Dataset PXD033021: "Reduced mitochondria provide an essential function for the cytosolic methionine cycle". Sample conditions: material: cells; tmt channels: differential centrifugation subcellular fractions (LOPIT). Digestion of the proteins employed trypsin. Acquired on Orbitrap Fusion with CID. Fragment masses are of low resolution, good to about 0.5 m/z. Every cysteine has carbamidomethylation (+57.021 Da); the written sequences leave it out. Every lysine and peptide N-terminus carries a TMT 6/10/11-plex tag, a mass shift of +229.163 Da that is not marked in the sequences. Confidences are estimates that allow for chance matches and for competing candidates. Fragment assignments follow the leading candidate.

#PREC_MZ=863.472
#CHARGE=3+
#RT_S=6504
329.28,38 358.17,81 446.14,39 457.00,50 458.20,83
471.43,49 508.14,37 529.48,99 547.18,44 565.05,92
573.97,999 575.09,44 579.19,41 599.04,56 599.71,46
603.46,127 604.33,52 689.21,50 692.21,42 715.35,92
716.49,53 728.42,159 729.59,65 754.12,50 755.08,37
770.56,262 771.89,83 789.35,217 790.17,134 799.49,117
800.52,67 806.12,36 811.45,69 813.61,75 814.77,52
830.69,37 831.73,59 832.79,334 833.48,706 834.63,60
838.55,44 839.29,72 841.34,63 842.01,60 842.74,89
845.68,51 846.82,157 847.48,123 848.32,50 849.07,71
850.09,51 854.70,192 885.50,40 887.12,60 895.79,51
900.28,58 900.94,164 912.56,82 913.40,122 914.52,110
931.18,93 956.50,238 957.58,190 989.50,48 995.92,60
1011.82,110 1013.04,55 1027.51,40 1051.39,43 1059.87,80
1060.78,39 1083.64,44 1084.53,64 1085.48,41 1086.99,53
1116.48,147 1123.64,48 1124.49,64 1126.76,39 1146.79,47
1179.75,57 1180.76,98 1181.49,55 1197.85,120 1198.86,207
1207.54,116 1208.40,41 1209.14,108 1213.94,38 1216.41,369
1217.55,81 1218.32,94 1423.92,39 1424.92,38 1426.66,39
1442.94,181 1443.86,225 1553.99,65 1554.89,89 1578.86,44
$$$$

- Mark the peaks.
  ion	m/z
y8	789.35
y9	1146.79
y9++	573.97
y12++	754.12
y16++	931.18
y18++	1059.87
y19++	1116.48
b1	358.17
b2	471.43
b4	728.42
b5	799.49
b6	912.56
b7	1011.82
b11	1442.94
b12++	900.94
b19++	1207.54
y6-H2O	603.46
b19-H2O++	1198.86
b4 iso1	729.59
y8 iso1	790.17
b5 iso1	800.52

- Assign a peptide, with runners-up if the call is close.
  QIQEALVAMNDKPAGFGQGR, probability 0.99

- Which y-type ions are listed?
  y8, y9, y12, y16, y18 and y19.

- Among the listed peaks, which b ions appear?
  b1, b2, b4, b5, b6, b7, b11, b12 and b19.

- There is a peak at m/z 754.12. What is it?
  m/z 754.12 is y12++: the last 12 residues (MNDKPAGFGQGR), charge 2+.

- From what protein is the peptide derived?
  Ufm1-specific protease 2 (PAPYR_4349, A0ABQ8USA4), residues 481 to 500.